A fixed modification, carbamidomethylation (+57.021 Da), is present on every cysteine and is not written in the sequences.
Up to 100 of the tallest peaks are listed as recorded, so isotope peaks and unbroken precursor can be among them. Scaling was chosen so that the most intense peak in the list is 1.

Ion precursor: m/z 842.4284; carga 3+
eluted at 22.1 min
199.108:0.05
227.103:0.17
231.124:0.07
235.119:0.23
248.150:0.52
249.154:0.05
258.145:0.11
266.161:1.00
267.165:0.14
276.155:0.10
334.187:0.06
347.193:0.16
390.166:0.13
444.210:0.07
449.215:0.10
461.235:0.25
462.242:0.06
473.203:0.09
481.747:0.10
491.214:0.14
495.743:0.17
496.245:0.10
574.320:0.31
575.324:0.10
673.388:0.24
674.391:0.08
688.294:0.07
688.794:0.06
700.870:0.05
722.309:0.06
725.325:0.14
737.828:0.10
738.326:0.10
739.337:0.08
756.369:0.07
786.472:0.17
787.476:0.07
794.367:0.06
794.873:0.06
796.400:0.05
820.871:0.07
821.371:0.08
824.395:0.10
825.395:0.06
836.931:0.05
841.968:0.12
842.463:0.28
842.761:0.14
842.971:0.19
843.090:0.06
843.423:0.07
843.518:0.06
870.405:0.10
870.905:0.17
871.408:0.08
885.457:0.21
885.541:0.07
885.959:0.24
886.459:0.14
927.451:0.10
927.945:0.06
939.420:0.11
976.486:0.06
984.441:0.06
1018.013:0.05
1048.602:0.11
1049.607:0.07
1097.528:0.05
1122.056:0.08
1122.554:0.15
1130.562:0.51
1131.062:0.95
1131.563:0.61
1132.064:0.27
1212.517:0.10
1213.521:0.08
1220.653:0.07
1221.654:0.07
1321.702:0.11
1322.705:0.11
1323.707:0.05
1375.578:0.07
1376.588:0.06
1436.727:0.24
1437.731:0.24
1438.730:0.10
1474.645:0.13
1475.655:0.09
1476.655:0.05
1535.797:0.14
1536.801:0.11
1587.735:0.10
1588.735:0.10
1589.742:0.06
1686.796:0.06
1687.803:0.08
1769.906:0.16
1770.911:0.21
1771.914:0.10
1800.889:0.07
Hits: {"HKPQ(+0.98)YTPHVDTGDYVIVLNAEK": "high"}
Chemical formula: C114H173N29O36
Theoretical neutral mass: 2524.2598 Da
Mass error: +1.4 ppm
Intensity explained: 75%
Backbone bonds with an ion: 15 of 21
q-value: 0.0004
Source protein: Large ribosomal subunit protein uL13 (rplM, A3DGC5)
Protein positions: 41-62
Stretches of unproven order: H1-K2, P3-T6, G12-D13, E21-K22
Fragment assignments: TP internal 199.108; PQ(+0.98) internal 227.103; y4++ 231.124; PH internal 235.119; b2-H2O+ 248.150; b2-H2O+ isotope 249.154; y2-H2O+ 258.145; b2+ 266.161; b2+ isotope 267.165; y2+ 276.155; PHV internal 334.187; y3+ 347.193; PQ(+0.98)Y internal 390.166; y4-NH3+ 444.210; PHVD internal 449.215; y4+ 461.235; y4+ isotope 462.242; PQ(+0.98)YT internal 491.214; b8++ 495.743; b8++ isotope 496.245; y5+ 574.320; y5+ isotope 575.324; y6+ 673.388; y6+ isotope 674.391; PQ(+0.98)YTPH internal 725.325; b6+ 756.369; y7+ 786.472; y7+ isotope 787.476; b14++ 820.871; b14++ isotope 821.371; y15++ 836.931; b15++ 870.405; b15++ isotope 870.905; b15++ 2nd isotope 871.408; y16++ 885.457; y8+ 885.541; y16++ isotope 885.959; y16++ 2nd isotope 886.459; b17++ 976.486; y9+ 1048.602; y9+ isotope 1049.607; y20-NH3++ 1122.056; y20-NH3++ isotope 1122.554; y20++ 1130.562; y20++ isotope 1131.062; y20++ 2nd isotope 1131.563; y20++ 3rd isotope 1132.064; y11+ 1220.653; y11+ isotope 1221.654; y12+ 1321.702; y12+ isotope 1322.705; y12+ 2nd isotope 1323.707; y13+ 1436.727; y13+ isotope 1437.731; y13+ 2nd isotope 1438.730; y14+ 1535.797; y14+ isotope 1536.801; y16+ 1769.906; y16+ isotope 1770.911; y16+ 2nd isotope 1771.914

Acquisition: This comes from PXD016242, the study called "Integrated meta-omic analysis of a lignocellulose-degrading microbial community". Experimental condition: organism: SEM1b microbial consortium (Ruminiclostridium thermocellum, Coprothermobacter proteolyticus, Methanothermobacter thermautotrophicus and others); material: cells from culture; medium: spruce cellulose medium; time: 13 h. The digest was prepared with trypsin. MS instrument: Q Exactive | fragmentation: HCD.